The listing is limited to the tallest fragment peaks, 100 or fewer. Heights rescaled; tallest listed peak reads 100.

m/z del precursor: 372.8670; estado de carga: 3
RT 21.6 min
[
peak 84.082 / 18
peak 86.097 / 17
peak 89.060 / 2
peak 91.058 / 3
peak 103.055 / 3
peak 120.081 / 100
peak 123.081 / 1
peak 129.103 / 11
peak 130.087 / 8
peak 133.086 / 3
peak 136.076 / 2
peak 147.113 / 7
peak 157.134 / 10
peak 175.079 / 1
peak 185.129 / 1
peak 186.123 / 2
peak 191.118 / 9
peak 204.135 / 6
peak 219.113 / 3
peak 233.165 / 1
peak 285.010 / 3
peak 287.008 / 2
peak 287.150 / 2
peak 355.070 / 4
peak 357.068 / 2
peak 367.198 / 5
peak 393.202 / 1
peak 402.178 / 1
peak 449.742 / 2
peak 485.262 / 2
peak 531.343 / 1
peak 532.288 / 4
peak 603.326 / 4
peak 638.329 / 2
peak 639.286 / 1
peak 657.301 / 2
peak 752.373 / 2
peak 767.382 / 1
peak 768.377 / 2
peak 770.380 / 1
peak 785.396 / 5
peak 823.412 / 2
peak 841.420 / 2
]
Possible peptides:
1) FALFRDYGK, 99%
Modifications: none
Elemental formula: C54H77N13O13
Share of listed intensity explained: 83%
Backbone bonds with an ion: 7 of 8
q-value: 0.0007
Organism: Nitrospira moscoviensis
Precursor neutral mass: 1115.579 Da
Peak annotations: {"147.113": "y1", "204.135": "y2", "367.198": "y3", "638.329": "y5", "785.396": "y6", "393.202": "y6++", "449.742": "y7++", "485.262": "y8++", "219.113": "b2", "129.103": "y1-H2O", "130.087": "y1-NH3", "186.123": "y2-H2O", "767.382": "y6-H2O", "191.118": "a2", "157.134": "internal AL-CO", "185.129": "internal AL", "532.288": "internal LFRD", "84.082": "immonium K-NH3", "86.097": "immonium L/I", "120.081": "immonium F", "136.076": "immonium Y"}

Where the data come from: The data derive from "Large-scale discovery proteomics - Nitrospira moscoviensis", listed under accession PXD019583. organism=Nitrospira moscoviensis. Recorded for this sample: strain: M-1; genome: NZ_CP011801.1; material: cells; medium: NOB mineral salts medium with nitrite; setting: membrane bioreactor, steady state; extract: membrane protein fraction (DDM solubilised). Digestion enzyme: trypsin. The mass spectrometer used for acquisition was Q Exactive.